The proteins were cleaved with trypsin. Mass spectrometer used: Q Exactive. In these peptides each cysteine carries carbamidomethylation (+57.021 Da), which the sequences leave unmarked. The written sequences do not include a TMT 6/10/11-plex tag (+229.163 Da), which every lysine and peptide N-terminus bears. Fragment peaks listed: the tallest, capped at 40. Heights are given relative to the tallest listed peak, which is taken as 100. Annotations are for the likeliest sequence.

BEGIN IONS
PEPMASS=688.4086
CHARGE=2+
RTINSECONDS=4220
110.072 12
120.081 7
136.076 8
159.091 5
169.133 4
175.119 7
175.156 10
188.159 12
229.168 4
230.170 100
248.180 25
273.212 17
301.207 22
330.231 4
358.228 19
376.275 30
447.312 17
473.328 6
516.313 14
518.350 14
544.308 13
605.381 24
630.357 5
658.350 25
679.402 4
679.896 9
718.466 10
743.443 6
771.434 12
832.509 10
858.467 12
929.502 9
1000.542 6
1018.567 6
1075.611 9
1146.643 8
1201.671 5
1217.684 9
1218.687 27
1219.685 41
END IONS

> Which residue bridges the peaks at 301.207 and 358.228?
The match is glycine (G): gap 57.021, residue mass 57.021.

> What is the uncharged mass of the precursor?
1374.803 Da [(m/z − 1.00728) × 2].

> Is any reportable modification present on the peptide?
The answer is no.

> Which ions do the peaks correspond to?
376.28  y1 +K
447.31  y2 +A
518.35  y3 +A
605.38  y4 +S
718.47  y5 +L
832.51  y6 +N
1075.61  y8 +GW
301.21  b1 +A
358.23  b2 +G
544.31  b3 +W
658.35  b4 +N
771.43  b5 +L
858.47  b6 +S
929.50  b7 +A
1000.54  b8 +A
273.21  a1
330.23  a2
516.31  a3
630.36  a4
743.44  a5
679.40  p-H2O 2+
679.90  p-NH3 2+
159.09  immonium W
230.17  cleaved tag

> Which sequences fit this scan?
AGWNLSAAK
How sure: confident, 99%

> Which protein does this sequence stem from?
CD5 molecule like (CD5L, A6QNW7), residues 264 to 272.